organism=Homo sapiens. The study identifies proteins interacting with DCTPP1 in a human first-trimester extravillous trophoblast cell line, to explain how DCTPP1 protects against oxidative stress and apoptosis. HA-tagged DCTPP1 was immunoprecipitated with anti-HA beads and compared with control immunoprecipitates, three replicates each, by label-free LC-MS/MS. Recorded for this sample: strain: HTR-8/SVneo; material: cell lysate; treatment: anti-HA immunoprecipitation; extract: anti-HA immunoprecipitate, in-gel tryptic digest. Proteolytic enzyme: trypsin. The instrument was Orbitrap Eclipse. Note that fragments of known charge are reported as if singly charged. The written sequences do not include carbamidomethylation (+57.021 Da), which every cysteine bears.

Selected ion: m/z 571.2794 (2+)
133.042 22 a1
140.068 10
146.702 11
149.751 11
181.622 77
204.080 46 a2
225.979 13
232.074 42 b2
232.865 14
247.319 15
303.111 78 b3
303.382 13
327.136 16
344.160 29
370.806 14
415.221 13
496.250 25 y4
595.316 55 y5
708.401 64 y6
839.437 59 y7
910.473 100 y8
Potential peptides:
1. CAAMLVYGTR	high, 99%
Modifications: only the fixed ones
Monoisotopic mass: 1140.5420 Da
Error: +2.0 ppm
Matched intensity: 68%
Order not shown by the fragments: C1-A2, Y7-R10